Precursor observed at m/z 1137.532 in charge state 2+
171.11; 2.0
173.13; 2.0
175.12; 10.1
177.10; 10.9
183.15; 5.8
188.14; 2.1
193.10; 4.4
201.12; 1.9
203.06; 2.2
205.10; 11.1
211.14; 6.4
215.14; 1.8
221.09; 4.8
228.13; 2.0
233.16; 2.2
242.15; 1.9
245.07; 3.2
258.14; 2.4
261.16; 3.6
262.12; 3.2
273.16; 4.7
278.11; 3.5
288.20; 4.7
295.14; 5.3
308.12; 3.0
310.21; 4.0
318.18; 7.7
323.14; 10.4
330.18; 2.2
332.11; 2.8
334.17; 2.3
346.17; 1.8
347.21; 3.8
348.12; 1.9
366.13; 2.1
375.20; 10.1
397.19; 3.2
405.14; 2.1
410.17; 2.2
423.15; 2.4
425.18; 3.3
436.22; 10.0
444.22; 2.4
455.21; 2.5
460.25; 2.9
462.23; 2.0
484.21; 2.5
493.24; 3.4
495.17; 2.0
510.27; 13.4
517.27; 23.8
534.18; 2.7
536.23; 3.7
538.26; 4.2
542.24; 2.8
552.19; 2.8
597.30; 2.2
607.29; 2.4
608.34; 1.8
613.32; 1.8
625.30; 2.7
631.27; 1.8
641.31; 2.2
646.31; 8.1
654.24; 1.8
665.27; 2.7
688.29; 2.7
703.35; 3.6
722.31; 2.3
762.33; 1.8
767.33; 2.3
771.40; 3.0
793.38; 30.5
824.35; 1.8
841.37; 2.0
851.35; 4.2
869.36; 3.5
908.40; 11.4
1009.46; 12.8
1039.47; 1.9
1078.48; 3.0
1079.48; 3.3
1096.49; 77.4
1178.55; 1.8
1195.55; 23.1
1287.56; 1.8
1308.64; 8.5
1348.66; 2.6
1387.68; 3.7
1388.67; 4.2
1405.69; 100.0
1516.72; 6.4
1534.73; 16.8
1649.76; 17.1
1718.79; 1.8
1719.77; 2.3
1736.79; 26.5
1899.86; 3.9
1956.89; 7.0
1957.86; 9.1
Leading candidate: GFLGYSDEPLVSTDFEGD[Carbamidomethyl]LR (0.90)
Molecular formula: C101H148N24O36
Monoisotopic mass: 2273.0488 Da
Matched intensity: 81%
Source protein: Glyceraldehyde-3-phosphate dehydrogenase (GapC1, Q9M7R4)
Protein positions: 311-330
Measured neutral mass: 2273.049 Da
What each peak is:
175.12 y1
288.20 y2
460.25 y3
517.27 y4
646.31 y5
793.38 y6
908.40 y7
1009.46 y8
1096.49 y9
1195.55 y10
1308.64 y11
1405.69 y12
703.35 y12++
1534.73 y13
1649.76 y14
1736.79 y15
1899.86 y16
1956.89 y17
205.10 b2
318.18 b3
375.20 b4
538.26 b5
625.30 b6
869.36 b8
1078.48 y9-H2O
1387.68 y12-H2O
1388.67 y12-NH3
1516.72 y13-H2O
1718.79 y15-H2O
1719.77 y15-NH3
607.29 b6-H2O
722.31 b7-H2O
851.35 b8-H2O
177.10 a2
347.21 a4
510.27 a5
597.30 a6
841.37 a8
171.11 internal LG
183.15 internal PL-CO
193.10 internal GY-CO
203.06 internal SD
211.14 internal PL
221.09 internal GY
233.16 internal FL-CO
245.07 internal DE
261.16 internal FL
308.12 internal GYS
310.21 internal PLV
332.11 internal SDE
334.17 internal LGY
348.12 internal YSD-H2O
366.13 internal YSD
423.15 internal GYSD
455.21 internal DEPL
495.17 internal YSDE
613.32 internal PLVSTD
1079.48 y9-H2O 13C

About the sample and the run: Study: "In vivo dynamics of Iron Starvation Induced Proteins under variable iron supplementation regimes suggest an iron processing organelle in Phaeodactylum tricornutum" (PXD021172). Origin (species): Phaeodactylum tricornutum. The sample: material: cells. Enzyme: trypsin. Instrument | Q Exactive Plus.